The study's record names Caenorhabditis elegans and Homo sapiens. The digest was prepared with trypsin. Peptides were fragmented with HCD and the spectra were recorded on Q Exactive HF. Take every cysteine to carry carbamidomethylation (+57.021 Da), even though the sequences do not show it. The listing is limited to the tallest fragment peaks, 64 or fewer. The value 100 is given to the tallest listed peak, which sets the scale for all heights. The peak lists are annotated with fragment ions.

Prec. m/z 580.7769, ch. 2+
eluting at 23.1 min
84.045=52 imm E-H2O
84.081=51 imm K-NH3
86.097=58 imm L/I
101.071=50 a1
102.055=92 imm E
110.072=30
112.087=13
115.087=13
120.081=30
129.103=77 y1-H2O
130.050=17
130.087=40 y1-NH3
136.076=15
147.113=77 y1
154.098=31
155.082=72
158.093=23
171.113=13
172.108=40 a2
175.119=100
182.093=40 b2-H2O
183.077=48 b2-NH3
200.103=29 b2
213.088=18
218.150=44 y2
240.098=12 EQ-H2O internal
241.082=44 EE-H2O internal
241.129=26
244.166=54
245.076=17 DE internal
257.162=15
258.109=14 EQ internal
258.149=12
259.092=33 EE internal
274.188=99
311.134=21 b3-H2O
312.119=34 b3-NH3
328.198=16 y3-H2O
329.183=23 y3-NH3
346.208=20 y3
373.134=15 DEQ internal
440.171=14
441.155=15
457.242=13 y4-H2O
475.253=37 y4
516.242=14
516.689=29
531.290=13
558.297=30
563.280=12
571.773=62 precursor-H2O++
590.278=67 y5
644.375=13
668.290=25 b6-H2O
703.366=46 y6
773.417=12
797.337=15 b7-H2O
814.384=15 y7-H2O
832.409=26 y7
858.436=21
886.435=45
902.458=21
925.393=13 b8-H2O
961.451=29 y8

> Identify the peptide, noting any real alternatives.
QAEELDEQAK
Assignment confidence: secure, 99%

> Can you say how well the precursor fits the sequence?
m/z calculated: 580.7751. Resulting error: +3.1 ppm.

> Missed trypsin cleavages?
None.

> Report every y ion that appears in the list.
y1, y2, y3, y4, y5, y6, y7 and y8.